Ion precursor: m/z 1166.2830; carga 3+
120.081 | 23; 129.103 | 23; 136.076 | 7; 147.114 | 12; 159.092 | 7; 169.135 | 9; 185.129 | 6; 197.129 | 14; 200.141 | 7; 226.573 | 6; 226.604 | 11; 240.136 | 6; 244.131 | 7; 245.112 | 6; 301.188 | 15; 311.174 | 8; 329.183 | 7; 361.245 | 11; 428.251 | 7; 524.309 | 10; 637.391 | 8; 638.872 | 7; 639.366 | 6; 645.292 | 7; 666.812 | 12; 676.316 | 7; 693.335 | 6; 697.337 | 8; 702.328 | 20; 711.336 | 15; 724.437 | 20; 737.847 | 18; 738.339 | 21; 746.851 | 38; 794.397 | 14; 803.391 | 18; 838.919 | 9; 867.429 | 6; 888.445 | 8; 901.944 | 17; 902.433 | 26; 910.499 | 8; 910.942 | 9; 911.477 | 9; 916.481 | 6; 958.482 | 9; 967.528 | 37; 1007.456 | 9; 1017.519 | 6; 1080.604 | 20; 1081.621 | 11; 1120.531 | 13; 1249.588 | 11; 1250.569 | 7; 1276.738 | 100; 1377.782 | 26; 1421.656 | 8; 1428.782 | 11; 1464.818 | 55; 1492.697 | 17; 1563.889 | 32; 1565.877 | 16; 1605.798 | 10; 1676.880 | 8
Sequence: AKDNTDTGGFLETAAIAGSLVSTPVIGWSLYTLK (prob. 0.99)
Mods: none
Chemical formula: C158H250N38O51
Theoretical neutral mass: 3495.8137 Da
Mass error: +3.8 ppm
Share of listed intensity explained: 82%
Cleavages seen: 23 of 33
Measured neutral mass: 3495.827 Da
Residues the ladder does not order: A1-K2, D3-D6, T7-F10, T13-A14, P24-V25, T32-L33
Assigned peaks: 147.114 [y1], 361.245 [y3], 524.309 [y4], 637.391 [y5], 724.437 [y6], 910.499 [y7], 967.528 [y8], 1080.604 [y9], 1276.738 [y11], 638.872 [y11++], 1377.782 [y12], 1464.818 [y13], 1563.889 [y14], 200.141 [b2], 645.292 [b6], 1007.456 [b10], 1120.531 [b11], 1249.588 [b12], 1421.656 [b14], 711.336 [b14++], 1492.697 [b15], 746.851 [b15++], 1605.798 [b16], 803.391 [b16++], 838.919 [b17++], 867.429 [b18++], 910.942 [b19++], 129.103 [y1-H2O], 666.812 [b13-H2O++], 702.328 [b14-H2O++], 737.847 [b15-H2O++], 738.339 [b15-NH3++], 794.397 [b16-H2O++], 901.944 [b19-H2O++], 902.433 [b19-NH3++], 958.482 [b20-H2O++], 169.135 [int(PV-CO)], 185.129 [int(AI)], 197.129 [int(PV)], 244.131 [int(KD)], 329.183 [int(IAGS)], 120.081 [imm(F)], 136.076 [imm(Y)], 159.092 [imm(W)]

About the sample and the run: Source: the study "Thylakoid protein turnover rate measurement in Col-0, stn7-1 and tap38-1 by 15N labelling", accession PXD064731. Sample species: Arabidopsis thaliana. The proteins were cleaved with trypsin. Run on Orbitrap Exploris 240, fragmented with HCD.